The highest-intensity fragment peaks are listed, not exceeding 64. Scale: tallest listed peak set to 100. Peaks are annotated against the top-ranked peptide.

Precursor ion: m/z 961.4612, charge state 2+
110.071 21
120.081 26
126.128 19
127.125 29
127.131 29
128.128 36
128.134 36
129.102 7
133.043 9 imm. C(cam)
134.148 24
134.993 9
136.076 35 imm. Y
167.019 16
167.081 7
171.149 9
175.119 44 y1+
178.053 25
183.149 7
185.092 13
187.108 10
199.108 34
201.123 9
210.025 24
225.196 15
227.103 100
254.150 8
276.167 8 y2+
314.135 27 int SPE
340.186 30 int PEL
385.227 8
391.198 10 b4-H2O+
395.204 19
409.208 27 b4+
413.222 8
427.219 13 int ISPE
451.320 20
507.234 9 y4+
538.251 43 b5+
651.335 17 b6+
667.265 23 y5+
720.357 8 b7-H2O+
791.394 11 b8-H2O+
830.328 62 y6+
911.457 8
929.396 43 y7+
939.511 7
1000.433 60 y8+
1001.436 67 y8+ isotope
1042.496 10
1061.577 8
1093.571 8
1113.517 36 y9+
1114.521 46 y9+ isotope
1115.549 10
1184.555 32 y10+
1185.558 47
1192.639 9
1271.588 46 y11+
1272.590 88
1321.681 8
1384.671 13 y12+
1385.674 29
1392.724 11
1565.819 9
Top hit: [-17.0265]-QISPELSALAVYC[+57.0215]C[+57.0215]ATR (0.99)
Elemental formula: C82H132N22O27S2 | Calculated mass: 1920.9074 Da | Share of listed intensity explained: 47% | Bond coverage: 12 of 16 | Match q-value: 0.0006 | Neutral mass: 1920.908 Da

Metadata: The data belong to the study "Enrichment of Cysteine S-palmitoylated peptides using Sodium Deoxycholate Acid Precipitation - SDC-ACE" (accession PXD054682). Organisms in this study: Acyrthosiphon pisum and Mus musculus. The study introduces SDC-ACE, an enrichment method for S-palmitoylated peptides based on their co-precipitation with sodium deoxycholate under acidic conditions. It is applied to mouse brain, to six mouse tissues compared by TMTpro labelling, and to brains of diabetic db/db mice versus wild type. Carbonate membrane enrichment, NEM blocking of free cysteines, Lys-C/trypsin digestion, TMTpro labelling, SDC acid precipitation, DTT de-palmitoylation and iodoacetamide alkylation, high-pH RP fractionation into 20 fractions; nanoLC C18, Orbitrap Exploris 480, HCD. Sample conditions: material: tissue membrane protein fraction (pooled TMT mix of six tissues); tmt channels: kidney, heart, brain, liver, brown adipose tissue, white adipose tissue (2 replicates each), tissue mixture; extract: SDC-ACE enriched de-palmitoylated peptides; method: TMTpro labelling, high pH RP fractionation, Orbitrap Exploris 480, HCD; fraction: high pH fraction 01. The protein sample was treated with trypsin for digestion. MS/MS fragmentation: HCD.